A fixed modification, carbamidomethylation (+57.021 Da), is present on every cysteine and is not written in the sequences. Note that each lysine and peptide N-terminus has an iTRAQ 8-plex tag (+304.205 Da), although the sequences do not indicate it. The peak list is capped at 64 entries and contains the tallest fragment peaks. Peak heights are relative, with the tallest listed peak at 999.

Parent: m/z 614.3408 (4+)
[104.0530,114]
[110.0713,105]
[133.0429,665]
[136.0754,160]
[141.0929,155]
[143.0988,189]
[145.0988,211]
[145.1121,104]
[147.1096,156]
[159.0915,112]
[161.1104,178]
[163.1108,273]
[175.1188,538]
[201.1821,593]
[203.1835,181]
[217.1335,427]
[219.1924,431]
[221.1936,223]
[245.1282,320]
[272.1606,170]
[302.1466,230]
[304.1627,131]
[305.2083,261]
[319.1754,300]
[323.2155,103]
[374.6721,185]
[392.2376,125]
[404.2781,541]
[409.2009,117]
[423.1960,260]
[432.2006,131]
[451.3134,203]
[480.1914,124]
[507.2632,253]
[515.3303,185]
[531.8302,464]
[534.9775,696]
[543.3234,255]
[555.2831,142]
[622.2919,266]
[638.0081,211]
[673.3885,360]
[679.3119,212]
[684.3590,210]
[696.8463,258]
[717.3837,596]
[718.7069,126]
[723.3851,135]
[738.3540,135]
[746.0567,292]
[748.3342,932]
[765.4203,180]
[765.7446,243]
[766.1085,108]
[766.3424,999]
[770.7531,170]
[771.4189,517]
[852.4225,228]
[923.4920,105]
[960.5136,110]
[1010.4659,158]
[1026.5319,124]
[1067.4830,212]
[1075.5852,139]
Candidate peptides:
1. VMMGETRPADSKPGTIR 99%
Modifications: only the fixed ones
Monoisotopic mass: 2453.3344 Da
Share of listed intensity explained: 26%
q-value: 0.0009
Precursor neutral mass: 2453.334 Da
Fragment assignments:
[104.0530,114] imm M
[110.0713,105] n/a
[133.0429,665] n/a
[136.0754,160] n/a
[141.0929,155] n/a
[143.0988,189] n/a
[145.0988,211] n/a
[145.1121,104] n/a
[147.1096,156] n/a
[159.0915,112] n/a
[161.1104,178] n/a
[163.1108,273] n/a
[175.1188,538] y1
[201.1821,593] n/a
[203.1835,181] n/a
[217.1335,427] n/a
[219.1924,431] n/a
[221.1936,223] n/a
[245.1282,320] n/a
[272.1606,170] int(GTI)
[302.1466,230] n/a
[304.1627,131] n/a
[305.2083,261] n/a
[319.1754,300] n/a
[323.2155,103] n/a
[374.6721,185] n/a
[392.2376,125] n/a
[404.2781,541] b1
[409.2009,117] n/a
[423.1960,260] n/a
[432.2006,131] n/a
[451.3134,203] n/a
[480.1914,124] n/a
[507.2632,253] n/a
[515.3303,185] n/a
[531.8302,464] y7^2
[534.9775,696] y12^3
[543.3234,255] y5
[555.2831,142] b7^2
[622.2919,266] n/a
[638.0081,211] b12^3
[673.3885,360] y10^2
[679.3119,212] n/a
[684.3590,210] y16^3
[696.8463,258] b10^2
[717.3837,596] n/a
[718.7069,126] n/a
[723.3851,135] b4
[738.3540,135] n/a
[746.0567,292] n/a
[748.3342,932] n/a
[765.4203,180] n/a
[765.7446,243] n/a
[766.1085,108] n/a
[766.3424,999] n/a
[770.7531,170] n/a
[771.4189,517] n/a
[852.4225,228] b5
[923.4920,105] n/a
[960.5136,110] y15^2
[1010.4659,158] n/a
[1026.5319,124] n/a
[1067.4830,212] n/a
[1075.5852,139] n/a

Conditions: The sample under study is from Penaeus vannamei. Recorded for this sample: material: hepatopancreas; treatment: white spot syndrome virus infection; time: 12 h post infection. Peptides were produced with trypsin as the protease. The experiment used Q Exactive HF as its mass spectrometer.